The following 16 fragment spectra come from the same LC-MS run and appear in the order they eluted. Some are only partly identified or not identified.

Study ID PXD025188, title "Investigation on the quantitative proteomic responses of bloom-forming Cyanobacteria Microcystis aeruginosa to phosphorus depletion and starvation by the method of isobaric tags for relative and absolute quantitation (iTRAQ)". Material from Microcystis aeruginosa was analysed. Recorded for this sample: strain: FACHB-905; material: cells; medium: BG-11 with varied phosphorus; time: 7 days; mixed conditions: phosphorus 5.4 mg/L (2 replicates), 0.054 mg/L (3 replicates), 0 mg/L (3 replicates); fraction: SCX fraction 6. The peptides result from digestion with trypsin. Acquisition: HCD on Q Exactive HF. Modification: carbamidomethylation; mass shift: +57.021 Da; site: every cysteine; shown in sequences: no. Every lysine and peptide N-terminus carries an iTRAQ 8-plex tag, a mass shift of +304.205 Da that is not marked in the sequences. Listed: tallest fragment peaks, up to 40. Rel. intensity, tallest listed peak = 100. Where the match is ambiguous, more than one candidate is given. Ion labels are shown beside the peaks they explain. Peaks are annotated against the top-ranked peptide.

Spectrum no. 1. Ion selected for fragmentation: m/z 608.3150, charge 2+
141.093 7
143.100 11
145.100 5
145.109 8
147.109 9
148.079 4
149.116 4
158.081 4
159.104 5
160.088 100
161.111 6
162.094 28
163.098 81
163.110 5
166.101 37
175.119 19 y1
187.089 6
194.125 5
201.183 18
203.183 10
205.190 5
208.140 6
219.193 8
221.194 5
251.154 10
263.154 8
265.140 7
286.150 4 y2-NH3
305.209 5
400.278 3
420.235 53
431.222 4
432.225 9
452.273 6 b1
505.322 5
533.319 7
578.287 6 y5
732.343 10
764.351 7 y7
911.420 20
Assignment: FGESSTQR
Confidence: 90%
Alternatives: none

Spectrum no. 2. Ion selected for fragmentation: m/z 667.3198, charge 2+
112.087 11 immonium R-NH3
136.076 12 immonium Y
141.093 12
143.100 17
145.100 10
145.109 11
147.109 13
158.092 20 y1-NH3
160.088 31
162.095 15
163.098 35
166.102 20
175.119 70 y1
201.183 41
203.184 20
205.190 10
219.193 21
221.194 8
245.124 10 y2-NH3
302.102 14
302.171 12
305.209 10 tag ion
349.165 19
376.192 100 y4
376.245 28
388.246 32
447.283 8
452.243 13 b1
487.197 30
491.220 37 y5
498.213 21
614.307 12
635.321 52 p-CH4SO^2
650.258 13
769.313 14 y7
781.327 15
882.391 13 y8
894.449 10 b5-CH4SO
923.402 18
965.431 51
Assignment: M(ox)IYDDGGSR
Confidence: 99%
Alternatives: none

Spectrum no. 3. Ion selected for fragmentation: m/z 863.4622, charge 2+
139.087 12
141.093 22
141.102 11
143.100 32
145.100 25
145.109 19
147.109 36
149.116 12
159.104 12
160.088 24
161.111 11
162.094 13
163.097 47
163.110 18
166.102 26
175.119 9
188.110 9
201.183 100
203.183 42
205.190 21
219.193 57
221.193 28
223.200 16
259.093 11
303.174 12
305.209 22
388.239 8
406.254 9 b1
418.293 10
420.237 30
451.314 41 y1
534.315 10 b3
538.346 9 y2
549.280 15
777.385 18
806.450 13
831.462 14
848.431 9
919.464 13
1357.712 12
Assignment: TGAM(ox)SYGSISK
Confidence: 90%
Alternatives: none

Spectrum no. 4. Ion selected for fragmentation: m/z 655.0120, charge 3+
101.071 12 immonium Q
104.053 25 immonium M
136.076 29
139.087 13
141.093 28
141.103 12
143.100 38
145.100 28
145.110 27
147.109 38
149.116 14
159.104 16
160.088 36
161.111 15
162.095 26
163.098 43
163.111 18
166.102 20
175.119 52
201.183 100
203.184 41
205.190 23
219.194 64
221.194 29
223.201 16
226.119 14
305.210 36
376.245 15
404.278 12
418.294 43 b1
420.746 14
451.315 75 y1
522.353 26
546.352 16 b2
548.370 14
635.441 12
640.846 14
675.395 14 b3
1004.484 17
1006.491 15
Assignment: LQEMTAMM(ox)QQK
Confidence: 50%
Alternatives: LQEMTAM(ox)MQQK, 25%; LQEM(ox)TAMMQQK, 15%

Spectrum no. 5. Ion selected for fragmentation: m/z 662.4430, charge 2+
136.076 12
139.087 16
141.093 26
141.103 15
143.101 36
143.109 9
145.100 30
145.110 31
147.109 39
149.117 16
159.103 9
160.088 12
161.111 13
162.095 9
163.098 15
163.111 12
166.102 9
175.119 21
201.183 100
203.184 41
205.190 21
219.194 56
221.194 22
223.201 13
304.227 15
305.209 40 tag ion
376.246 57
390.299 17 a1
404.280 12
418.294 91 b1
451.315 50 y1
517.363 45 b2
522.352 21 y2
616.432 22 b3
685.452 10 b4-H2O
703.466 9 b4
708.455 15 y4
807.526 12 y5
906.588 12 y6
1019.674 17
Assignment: LVVSVAK
Confidence: 99%
Alternatives: none

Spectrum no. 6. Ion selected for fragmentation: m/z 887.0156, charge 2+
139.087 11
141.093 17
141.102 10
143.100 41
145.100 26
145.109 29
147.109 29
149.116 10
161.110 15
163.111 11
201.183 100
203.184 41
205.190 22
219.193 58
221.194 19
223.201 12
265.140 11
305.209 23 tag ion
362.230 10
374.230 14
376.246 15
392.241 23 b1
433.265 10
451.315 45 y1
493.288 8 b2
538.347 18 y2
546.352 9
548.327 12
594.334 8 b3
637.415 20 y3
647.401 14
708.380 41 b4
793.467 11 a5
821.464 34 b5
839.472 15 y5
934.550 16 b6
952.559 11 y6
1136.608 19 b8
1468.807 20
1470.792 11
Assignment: STTNIISDVSK
Confidence: 99%
Alternatives: none

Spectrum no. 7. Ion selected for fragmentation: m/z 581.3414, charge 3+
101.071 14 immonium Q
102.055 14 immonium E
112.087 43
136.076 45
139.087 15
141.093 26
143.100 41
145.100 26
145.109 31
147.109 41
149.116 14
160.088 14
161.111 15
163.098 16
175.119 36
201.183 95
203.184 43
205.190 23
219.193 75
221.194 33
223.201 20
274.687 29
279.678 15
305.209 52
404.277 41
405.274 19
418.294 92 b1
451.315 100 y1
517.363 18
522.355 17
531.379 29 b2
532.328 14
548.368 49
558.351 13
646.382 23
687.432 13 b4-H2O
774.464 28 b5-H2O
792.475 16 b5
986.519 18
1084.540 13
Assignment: LLSSSIQEEK
Confidence: 90%
Alternatives: none

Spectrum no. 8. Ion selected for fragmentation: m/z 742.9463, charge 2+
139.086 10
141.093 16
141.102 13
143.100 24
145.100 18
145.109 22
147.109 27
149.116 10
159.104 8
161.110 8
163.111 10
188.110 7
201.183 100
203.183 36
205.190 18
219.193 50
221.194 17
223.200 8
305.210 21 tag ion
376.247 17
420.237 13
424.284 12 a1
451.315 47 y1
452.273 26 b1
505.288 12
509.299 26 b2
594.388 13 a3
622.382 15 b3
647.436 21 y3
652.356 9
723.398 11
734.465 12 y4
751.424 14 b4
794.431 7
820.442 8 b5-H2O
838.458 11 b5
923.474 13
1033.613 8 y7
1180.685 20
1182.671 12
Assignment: FGIESPVK
Confidence: 99%
Alternatives: none

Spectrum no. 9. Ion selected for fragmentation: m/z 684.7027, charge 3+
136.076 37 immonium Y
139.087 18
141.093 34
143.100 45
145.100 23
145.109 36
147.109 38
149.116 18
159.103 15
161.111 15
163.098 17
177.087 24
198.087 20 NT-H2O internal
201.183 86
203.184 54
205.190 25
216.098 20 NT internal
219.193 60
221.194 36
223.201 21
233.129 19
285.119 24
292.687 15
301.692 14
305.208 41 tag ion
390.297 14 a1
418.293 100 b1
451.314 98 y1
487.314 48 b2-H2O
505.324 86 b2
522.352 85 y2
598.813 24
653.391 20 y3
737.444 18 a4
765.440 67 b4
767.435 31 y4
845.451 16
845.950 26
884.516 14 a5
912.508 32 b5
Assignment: LSPYFSNTANMAK
Confidence: 99%
Alternatives: none

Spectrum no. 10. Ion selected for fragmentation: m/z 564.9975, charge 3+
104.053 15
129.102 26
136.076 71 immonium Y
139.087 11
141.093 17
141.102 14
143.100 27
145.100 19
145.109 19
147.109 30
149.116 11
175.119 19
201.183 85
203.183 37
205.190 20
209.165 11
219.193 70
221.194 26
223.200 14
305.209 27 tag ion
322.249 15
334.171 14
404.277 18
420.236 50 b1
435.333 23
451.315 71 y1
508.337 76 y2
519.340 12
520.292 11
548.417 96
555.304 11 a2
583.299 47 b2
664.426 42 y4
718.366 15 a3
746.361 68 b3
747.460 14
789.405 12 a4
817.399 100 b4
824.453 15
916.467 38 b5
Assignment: DYYAVLGVGK
Confidence: 99%
Alternatives: none

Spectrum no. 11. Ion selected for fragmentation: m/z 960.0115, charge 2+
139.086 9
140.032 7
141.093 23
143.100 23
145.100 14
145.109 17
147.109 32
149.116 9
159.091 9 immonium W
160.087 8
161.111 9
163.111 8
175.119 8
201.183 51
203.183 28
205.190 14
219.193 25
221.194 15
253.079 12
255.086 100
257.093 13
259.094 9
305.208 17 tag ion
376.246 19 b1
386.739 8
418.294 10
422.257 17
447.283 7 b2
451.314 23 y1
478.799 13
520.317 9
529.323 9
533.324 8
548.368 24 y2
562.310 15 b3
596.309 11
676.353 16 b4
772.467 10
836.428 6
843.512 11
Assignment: AADNPWPEWPK
Confidence: 99%
Alternatives: none

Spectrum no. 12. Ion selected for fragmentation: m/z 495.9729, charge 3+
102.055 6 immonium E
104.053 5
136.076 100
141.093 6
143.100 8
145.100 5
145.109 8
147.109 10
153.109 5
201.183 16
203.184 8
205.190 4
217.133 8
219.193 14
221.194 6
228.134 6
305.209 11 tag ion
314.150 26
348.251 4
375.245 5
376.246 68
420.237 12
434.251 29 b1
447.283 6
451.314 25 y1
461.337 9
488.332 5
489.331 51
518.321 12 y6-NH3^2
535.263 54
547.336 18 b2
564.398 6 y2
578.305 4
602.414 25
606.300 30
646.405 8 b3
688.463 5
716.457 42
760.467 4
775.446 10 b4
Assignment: EIVEFLK
Confidence: 99%
Alternatives: none

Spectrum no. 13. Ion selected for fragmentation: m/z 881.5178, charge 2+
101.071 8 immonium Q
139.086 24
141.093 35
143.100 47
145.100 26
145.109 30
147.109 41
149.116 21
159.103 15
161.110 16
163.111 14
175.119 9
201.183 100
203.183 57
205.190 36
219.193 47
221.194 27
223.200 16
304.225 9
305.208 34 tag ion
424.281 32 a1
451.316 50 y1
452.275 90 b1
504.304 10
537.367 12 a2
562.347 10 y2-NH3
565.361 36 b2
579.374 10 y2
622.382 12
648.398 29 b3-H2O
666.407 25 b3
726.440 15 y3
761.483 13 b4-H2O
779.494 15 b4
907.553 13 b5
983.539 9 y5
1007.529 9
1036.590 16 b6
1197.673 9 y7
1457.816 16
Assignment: FLTIQEFQK
Confidence: 99%
Alternatives: none

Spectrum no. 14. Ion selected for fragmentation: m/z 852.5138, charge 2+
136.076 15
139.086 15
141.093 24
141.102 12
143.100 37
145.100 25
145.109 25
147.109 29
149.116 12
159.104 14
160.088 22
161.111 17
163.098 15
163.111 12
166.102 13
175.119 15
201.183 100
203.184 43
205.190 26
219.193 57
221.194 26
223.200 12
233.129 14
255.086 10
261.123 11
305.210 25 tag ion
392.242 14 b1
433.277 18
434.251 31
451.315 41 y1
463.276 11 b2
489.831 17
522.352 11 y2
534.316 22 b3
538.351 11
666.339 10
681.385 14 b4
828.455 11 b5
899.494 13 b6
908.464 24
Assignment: SAAFFALGLAK
Confidence: 99%
Alternatives: none

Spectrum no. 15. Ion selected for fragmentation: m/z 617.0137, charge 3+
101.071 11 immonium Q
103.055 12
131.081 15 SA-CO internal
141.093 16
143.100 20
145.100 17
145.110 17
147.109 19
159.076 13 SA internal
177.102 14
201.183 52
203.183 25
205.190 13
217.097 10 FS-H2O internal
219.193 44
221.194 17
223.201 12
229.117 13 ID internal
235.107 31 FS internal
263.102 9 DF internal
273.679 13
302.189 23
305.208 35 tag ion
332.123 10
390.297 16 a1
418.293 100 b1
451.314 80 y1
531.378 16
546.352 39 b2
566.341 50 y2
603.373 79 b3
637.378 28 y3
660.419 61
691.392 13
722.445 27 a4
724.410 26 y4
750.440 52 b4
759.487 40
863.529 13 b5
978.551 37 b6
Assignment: IQGFIDFSADK
Confidence: 99%
Alternatives: none

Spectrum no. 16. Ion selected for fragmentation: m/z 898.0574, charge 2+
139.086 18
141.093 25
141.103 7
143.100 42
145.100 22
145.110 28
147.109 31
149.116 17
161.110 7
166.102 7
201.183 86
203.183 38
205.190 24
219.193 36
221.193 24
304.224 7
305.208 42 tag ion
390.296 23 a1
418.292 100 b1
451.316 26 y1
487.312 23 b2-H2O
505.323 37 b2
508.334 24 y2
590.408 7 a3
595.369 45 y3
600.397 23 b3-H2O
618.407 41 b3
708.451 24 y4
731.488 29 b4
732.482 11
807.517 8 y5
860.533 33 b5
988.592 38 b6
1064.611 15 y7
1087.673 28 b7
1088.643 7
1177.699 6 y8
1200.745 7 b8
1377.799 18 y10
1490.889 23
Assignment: ISLIEQVISGK
Confidence: 99%
Alternatives: none